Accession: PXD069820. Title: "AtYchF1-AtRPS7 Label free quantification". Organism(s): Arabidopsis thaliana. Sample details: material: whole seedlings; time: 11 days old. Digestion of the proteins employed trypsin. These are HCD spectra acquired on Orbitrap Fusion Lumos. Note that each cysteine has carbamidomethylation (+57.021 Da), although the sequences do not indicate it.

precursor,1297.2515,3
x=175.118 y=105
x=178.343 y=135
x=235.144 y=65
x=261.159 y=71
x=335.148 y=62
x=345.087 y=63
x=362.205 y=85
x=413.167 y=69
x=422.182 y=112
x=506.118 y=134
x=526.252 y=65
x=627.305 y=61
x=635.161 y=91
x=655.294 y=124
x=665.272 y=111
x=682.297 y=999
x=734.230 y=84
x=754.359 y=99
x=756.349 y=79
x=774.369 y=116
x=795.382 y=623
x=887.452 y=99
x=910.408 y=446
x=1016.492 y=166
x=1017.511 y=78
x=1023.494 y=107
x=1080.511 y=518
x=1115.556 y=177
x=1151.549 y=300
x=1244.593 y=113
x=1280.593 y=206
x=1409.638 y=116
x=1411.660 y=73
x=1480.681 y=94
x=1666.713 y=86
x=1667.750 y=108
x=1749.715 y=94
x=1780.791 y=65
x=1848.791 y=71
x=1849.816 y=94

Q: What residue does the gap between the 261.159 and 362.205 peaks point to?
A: Gap of 101.046 observed, consistent with residue mass 101.048 for threonine (T).

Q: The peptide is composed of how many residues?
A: Peptide length = 34 residues.

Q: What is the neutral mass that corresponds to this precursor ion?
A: 3888.733 Da, found by subtracting 1.00728 from the m/z and multiplying the difference by 3.

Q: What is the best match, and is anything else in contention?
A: FITPEGELEVECDDDVYVLDAAEEAGIDLPYSCR
Probability correct: 99%

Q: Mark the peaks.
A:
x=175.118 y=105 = y1
x=178.343 y=135 = none
x=235.144 y=65 = none
x=261.159 y=71 = b2
x=335.148 y=62 = y2
x=345.087 y=63 = none
x=362.205 y=85 = b3
x=413.167 y=69 = internal-PEGE
x=422.182 y=112 = y3
x=506.118 y=134 = internal-CDDD
x=526.252 y=65 = internal-PEGEL
x=627.305 y=61 = b6-H2O
x=635.161 y=91 = none
x=655.294 y=124 = internal-PEGELE
x=665.272 y=111 = y5-NH3
x=682.297 y=999 = y5
x=734.230 y=84 = none
x=754.359 y=99 = none
x=756.349 y=79 = b7-H2O
x=774.369 y=116 = b7
x=795.382 y=623 = y6
x=887.452 y=99 = b8
x=910.408 y=446 = y7
x=1016.492 y=166 = b9
x=1017.511 y=78 = none
x=1023.494 y=107 = y8
x=1080.511 y=518 = y9
x=1115.556 y=177 = b10
x=1151.549 y=300 = y10
x=1244.593 y=113 = b11
x=1280.593 y=206 = y11
x=1409.638 y=116 = y12
x=1411.660 y=73 = none
x=1480.681 y=94 = y13
x=1666.713 y=86 = y15
x=1667.750 y=108 = none
x=1749.715 y=94 = b15
x=1780.791 y=65 = none
x=1848.791 y=71 = b16
x=1849.816 y=94 = none

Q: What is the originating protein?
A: Ferredoxin-2, chloroplastic (FD2, P16972), residues 59 to 92; it is shared, with other genes numbering 1.

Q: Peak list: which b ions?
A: b2, b3, b7, b8, b9, b10, b11, b15 and b16.

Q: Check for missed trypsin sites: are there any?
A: Count: 0.